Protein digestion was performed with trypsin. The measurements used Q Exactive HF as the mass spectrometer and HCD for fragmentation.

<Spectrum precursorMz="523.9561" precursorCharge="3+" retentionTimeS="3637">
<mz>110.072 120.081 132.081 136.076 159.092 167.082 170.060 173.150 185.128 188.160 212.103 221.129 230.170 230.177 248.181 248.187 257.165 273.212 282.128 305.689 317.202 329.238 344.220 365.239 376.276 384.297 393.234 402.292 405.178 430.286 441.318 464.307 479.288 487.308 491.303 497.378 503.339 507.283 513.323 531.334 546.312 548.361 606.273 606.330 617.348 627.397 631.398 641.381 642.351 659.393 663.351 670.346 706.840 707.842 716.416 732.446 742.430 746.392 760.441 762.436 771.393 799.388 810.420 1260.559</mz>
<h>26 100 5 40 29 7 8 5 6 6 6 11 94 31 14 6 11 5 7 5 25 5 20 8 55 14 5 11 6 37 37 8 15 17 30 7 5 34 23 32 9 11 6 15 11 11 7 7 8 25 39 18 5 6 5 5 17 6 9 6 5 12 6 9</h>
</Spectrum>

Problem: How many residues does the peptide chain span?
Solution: It contains 10 residues.

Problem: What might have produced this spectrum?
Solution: [+229.1629]-SLTQTFGDDK[+229.1629]
Assignment confidence: almost certain, 99%

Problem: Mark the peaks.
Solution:
  120.081 F immonium
  230.170 cleaved tag
  376.276 y1
  663.351 y4
  430.286 b2
  531.334 b3
  491.303 y2
  659.393 b4
  317.202 b1
  513.323 b3-18
  742.430 b5-18
  606.330 y3
  402.292 a2
  760.441 b5
  641.381 b4-18
  631.398 a4
  810.420 y5
  732.446 a5
  503.339 a3

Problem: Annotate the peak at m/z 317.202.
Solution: The peak at m/z 317.202 is assigned to b1, which represents the first residue (S), charge 1+.

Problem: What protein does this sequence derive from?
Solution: DIS3-like exonuclease 2 (DIS3L2, Q8IYB7), residues 643 to 652.

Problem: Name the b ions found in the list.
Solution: b1, b2, b3, b4 and b5.